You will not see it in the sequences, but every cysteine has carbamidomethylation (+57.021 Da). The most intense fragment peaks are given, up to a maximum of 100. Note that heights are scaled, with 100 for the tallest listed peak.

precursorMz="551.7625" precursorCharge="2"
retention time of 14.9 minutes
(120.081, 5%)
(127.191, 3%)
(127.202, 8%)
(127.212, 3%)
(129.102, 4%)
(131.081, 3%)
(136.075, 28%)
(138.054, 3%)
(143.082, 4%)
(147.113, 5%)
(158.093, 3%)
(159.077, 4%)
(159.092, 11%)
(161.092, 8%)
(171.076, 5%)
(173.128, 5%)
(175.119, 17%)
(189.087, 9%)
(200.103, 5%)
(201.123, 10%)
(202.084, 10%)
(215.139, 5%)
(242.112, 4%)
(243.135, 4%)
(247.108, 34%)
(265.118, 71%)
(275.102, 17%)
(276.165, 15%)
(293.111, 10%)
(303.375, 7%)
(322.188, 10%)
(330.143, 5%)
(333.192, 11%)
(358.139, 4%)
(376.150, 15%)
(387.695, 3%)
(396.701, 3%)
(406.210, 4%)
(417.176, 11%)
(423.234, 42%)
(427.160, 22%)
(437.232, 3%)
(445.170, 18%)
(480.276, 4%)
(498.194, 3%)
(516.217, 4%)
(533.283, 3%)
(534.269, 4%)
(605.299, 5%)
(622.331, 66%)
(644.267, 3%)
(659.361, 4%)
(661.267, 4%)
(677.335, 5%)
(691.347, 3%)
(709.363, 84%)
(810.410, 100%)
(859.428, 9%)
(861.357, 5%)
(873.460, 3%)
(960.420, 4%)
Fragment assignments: y1 +R 175.12, y2 +T 276.17, y3 +F 423.23, y5 +AQ 622.33, y6 +S 709.36, y7 +T 810.41, b2 +EY 293.11, y1-NH3 158.09, y3-NH3 406.21, y4-H2O 533.28, y4-NH3 534.27, y5-NH3 605.30, y6-H2O 691.35, y7-H2O++ 396.70, b2-H2O 275.10, b3-H2O 376.15, a2 265.12, int. SA-CO 131.08, int. SA 159.08, int. TS-CO 161.09, int. TS-H2O 171.08, int. TS 189.09, int. AQ 200.10, Imm-F 120.08, Imm-Y 136.08
Suggested sequence: EYTSAQFTR (confident)
Modifications: none
Mass error: +1.2 ppm
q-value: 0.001
Precursor neutral mass: 1101.510 Da

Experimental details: The protease here was trypsin. Fragmentation was done with HCD.